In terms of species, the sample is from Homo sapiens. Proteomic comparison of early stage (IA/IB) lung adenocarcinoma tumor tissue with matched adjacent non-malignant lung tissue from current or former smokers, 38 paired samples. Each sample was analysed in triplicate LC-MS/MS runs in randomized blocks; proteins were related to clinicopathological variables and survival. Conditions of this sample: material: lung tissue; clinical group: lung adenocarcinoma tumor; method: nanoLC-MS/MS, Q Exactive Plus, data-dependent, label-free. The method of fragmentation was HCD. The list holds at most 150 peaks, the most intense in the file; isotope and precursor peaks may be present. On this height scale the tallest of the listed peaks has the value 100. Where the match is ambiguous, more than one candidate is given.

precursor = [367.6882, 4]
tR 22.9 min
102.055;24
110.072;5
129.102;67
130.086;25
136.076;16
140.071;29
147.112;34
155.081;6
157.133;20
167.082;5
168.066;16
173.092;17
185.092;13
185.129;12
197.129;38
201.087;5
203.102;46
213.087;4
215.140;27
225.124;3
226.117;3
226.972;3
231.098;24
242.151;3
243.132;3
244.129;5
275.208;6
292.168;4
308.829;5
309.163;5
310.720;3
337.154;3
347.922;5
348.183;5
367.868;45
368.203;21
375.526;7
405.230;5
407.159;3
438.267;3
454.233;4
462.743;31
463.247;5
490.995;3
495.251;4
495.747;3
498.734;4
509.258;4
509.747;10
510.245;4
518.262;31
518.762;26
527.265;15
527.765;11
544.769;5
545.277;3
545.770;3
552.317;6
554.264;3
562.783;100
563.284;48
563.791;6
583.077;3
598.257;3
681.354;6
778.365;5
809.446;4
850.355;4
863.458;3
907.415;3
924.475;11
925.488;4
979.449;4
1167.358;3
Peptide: TELAEDKENYKK 99%
Chemical formula: C63H102N16O24 | Calculated mass: 1466.7253 Da | Precursor error: -1.1 ppm | From protein: Heat shock protein HSP 90-alpha (HSP90AA1, P07900) | Position in protein: 425-436 | Taxon: Homo sapiens | Order not shown by the fragments: T1-E2
Marked peaks: 562.783: y9^2, 129.102: y1-H2O, 563.284: y9^2+i, 203.102: a2, 147.112: y1, 518.262: y8-H2O^2, 462.743: y7^2, 215.140: internal EL-CO, 518.762: y8-H2O^2+i, 130.086: y1-NH3, 231.098: b2, 102.055: immonium E, 157.133: internal LA-CO, 173.092: internal AE-CO, 136.076: immonium Y, 527.265: y8^2, 185.129: internal LA, 527.765: y8^2+i, 924.475: y7, 375.526: y9^3, 275.208: y2, 681.354: y5, 552.317: y4, 201.087: internal AE, 308.829: y7^3, 463.247: y7^2+i, 309.163: y7^3+i, 244.129: internal DK, 405.230: y6^2, 213.087: b2-H2O, 454.233: y7-NH3^2, 809.446: y6, 225.124: internal EL-H2O, 438.267: y3, 407.159: internal ENY, 243.132: internal EL, 554.264: y9-NH3^2